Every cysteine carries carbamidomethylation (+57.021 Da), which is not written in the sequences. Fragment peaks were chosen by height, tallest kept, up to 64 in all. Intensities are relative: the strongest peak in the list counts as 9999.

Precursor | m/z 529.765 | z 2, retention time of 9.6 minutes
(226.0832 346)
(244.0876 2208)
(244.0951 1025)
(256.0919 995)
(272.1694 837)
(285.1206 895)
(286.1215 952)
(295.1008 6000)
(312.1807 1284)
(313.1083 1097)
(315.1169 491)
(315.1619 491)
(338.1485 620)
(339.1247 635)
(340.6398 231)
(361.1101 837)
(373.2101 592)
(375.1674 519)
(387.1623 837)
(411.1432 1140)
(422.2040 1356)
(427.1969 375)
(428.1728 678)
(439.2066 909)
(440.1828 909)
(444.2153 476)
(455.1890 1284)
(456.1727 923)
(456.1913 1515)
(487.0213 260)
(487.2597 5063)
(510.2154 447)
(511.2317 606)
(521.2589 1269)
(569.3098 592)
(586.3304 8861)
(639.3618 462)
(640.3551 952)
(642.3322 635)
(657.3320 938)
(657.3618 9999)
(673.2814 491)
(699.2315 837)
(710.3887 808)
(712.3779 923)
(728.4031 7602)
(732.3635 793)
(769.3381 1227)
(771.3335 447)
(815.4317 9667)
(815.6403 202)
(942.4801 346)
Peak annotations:
- 226.08: b2-H2O
- 244.10: b2
- 272.17: y2
- 313.11: b3-H2O
- 315.16: int VNT
- 373.21: y3
- 455.19: b5-H2O
- 456.17: b5-NH3
- 487.26: y4
- 521.26: precursor-NH3 2+
- 569.31: y5-NH3
- 586.33: y5
- 639.36: y6-H2O
- 657.36: y6
- 710.39: y7-H2O
- 728.40: y7
- 769.34: b8-H2O
- 815.43: y8
Proposed peptide: ENSAAVNTPR [99%]
Modifications: none; Formula: C42H71N15O17; Calculated mass: 1057.5152 Da; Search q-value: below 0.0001; Stretches of unproven order: E1-N2, P9-R10

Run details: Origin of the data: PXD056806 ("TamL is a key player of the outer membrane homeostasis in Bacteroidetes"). Species of origin: Flavobacterium johnsoniae. Conditions of this sample: medium: CYE medium. Digestion of the proteins employed trypsin. Measurements were performed with timsTOF Pro as the instrument.